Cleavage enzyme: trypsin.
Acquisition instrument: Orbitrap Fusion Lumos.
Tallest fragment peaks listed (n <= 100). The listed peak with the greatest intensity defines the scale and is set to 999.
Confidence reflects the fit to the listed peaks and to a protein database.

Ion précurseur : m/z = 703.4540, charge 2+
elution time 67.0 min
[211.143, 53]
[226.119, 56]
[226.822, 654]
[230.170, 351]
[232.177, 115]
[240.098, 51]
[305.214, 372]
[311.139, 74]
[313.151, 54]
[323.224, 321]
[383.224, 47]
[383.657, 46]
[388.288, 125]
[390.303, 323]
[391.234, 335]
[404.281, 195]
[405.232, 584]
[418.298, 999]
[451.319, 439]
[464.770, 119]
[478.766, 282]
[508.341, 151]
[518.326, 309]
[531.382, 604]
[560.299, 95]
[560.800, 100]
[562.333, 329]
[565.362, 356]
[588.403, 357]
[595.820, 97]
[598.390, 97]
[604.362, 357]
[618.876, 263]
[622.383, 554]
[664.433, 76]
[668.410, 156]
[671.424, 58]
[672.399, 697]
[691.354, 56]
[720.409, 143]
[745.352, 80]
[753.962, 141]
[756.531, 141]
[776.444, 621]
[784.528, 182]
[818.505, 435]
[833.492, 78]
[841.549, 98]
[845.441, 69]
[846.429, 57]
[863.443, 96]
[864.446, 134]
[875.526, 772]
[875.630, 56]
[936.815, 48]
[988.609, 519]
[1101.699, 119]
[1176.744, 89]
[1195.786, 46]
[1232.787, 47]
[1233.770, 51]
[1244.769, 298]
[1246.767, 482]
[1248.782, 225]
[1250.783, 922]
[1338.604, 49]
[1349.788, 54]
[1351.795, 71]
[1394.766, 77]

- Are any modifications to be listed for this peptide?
  Yes. Present: a TMTpro tag on the N-terminus and a TMTpro tag on K9.

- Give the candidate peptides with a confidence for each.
  [+304.2071]-LLGPVGGGK[+304.2071], 99%

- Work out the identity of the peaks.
  451.319	y1 +K[+304.2071]
508.341	y2 +G
565.362	y3 +G
622.383	y4 +G
818.505	y6 +PV
875.526	y7 +G
988.609	y8 +L
418.298	b1 +[+304.2071]-L
531.382	b2 +L
588.403	b3 +G
784.528	b5 +PV
841.549	b6 +G
390.303	a1
756.531	a5
305.214	tag ion

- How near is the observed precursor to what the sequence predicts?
  theoretical_mz=703.4548; error=-1.1 ppm.

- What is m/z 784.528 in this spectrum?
  The signal at m/z 784.528 corresponds to b5, namely the first 5 residues (LLGPV), charge 1+.